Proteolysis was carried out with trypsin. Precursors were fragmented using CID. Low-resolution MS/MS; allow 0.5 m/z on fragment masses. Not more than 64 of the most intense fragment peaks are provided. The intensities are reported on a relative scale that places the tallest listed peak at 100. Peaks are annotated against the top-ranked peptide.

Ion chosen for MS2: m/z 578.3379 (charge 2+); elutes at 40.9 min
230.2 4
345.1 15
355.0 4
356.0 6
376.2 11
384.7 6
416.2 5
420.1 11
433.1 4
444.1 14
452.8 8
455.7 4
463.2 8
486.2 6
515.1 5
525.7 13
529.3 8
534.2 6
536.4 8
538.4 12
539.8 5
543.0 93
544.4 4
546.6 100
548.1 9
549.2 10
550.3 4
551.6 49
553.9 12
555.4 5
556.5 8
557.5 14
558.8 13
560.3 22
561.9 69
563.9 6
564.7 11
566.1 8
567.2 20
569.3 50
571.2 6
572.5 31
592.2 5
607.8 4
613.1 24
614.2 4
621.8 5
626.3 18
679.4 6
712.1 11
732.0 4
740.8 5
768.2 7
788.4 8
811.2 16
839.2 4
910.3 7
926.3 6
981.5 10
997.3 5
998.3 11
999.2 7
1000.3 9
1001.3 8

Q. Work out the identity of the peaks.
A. 345.1 [b1+], 444.1 [b2+], 515.1 [a3+], 543.0 [b3+], 569.3 [precursor-H2O++], 613.1 [y6+], 614.2 [y6+ isotope], 712.1 [y7+], 768.2 [b5+], 811.2 [y8+], 839.2 [b6+], 910.3 [b7+], 981.5 [b8+]

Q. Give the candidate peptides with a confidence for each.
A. {"[TMT6plex]-DVVPQAAAR": 0.99}